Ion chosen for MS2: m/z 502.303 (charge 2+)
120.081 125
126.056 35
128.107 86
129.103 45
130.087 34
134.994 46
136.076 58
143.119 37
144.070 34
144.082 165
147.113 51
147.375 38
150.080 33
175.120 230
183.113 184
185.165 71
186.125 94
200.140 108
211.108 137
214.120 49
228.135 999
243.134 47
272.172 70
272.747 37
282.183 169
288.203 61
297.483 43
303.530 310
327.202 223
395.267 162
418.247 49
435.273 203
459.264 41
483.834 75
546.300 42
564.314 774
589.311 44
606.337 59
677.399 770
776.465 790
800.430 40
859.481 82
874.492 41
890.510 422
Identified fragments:
120.081: Imm-F
175.120: y1
186.125: internal NV-28
200.140: a2
211.108: b2-17
214.120: internal NV
228.135: b2
243.134: internal IE
288.203: y2
327.202: b3
418.247: y3-17
435.273: y3
546.300: y4-18
564.314: y4
677.399: y5
776.465: y6
890.510: y7
Shortlist:
1. INVIEFLR [0.99]
Cleavages seen: 7 of 7
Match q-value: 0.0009
Neutral mass: 1002.591 Da
Residues the ladder does not order: none

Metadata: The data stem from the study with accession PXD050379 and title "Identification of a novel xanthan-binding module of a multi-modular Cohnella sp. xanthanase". Species of origin: Cohnella sp. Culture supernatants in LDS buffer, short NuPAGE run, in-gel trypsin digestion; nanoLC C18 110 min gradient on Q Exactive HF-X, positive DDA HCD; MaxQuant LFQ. Sample conditions: strain: 56 VKM B-36720; genome: JAZDQE000000000; material: culture supernatant (secretome); extract: in-gel tryptic digest. Enzyme used for proteolysis: trypsin. These are HCD spectra.